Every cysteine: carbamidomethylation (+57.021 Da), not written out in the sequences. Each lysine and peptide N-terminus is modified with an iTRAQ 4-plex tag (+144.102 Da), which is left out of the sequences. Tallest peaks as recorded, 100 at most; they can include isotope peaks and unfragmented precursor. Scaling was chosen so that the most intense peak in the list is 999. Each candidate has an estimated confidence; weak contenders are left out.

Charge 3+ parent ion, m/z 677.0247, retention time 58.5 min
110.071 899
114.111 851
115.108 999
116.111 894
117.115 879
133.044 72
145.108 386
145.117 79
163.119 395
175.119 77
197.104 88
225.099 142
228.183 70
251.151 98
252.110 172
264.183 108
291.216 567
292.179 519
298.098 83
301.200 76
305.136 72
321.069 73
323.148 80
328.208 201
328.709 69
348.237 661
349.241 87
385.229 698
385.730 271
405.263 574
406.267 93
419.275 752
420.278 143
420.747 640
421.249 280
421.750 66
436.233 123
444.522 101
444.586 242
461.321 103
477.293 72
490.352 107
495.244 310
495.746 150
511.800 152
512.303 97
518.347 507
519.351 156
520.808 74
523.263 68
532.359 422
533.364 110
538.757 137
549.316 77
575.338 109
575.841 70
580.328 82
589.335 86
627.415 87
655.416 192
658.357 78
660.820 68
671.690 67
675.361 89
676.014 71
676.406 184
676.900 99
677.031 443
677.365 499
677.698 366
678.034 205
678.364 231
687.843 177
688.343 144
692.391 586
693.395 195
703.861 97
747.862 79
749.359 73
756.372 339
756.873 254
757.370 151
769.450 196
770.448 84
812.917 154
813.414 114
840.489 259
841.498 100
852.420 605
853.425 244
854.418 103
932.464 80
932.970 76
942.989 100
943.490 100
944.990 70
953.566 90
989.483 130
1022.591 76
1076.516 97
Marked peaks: 291.22: y1 | 348.24: y2 | 419.28: y3 | 532.36: y4 | 692.39: y5 | 852.42: y6 | 989.48: y7 | 495.24: y7^2 | 1076.52: y8 | 538.76: y8^2 | 687.84: y11^2 | 756.37: y12^2 | 812.92: y13^2 | 292.18: b1 | 405.26: b2 | 518.35: b3 | 328.21: b4^2 | 769.45: b5 | 385.23: b5^2 | 840.49: b6 | 420.75: b6^2 | 953.57: b7 | 477.29: b7^2 | 520.81: b8^2 | 589.34: b9^2 | 675.36: y5-NH3 | 747.86: y12-NH3^2 | 1022.59: b8-H2O | 511.80: b8-H2O^2 | 580.33: b9-H2O^2 | 264.18: a1 | 490.35: a3 | 677.03: parent^3 | 197.10: int SH-CO | 225.10: int SH | 251.15: int IH | 252.11: int HN | 298.10: int HC | 321.07: int CC | 323.15: int HNA | 436.23: int IHNA | 110.07: immonium H | 133.04: immonium C(cam) | 145.11: whole tag | 114.11: reporter ion | 115.11: reporter ion | 116.11: reporter ion | 117.12: reporter ion | 328.71: b4^2 isotope | 349.24: y2 isotope | 385.73: b5^2 isotope | 406.27: b2 isotope | 420.28: y3 isotope | 421.25: b6^2 isotope | 421.75: b6^2 2nd isotope | 495.75: y7^2 isotope | 512.30: b8-H2O^2 isotope | 519.35: b3 isotope | 533.36: y4 isotope | 677.37: parent^3 isotope | 677.70: parent^3 2nd isotope | 678.03: parent^3 3rd isotope | 688.34: y11^2 isotope | 693.40: y5 isotope | 756.87: y12^2 isotope | 757.37: y12^2 2nd isotope | 770.45: b5 isotope | 813.41: y13^2 isotope | 841.50: b6 isotope | 853.43: y6 isotope | 854.42: y6 2nd isotope
Candidates, best first: {"FIIHNALSHCCLAGK": 0.99}
Molecular formula: C84[13C]6H145N25[15N]2O22S2
Theoretical neutral mass: 2028.0641 Da
Precursor error: -5.8 ppm
Intensity explained: 86%
Bonds covered: 14 of 14
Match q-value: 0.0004
Protein: Calmodulin-regulated spectrin-associated protein 3 (CAMSAP3, Q9P1Y5)
Location: 1123-1137
Organism: Homo sapiens
Observed mass: 2028.052 Da
Residues the ladder does not order: none

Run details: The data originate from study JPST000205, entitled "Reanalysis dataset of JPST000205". The sample material stems from Homo sapiens. The sample: strain: HCT116; material: cells; health: colorectal cancer; itraq mix: metastatic clone (116, 117) vs non-metastatic parent clone (114, 115). The digest was prepared with trypsin. The mass spectrometer was LTQ Orbitrap Velos.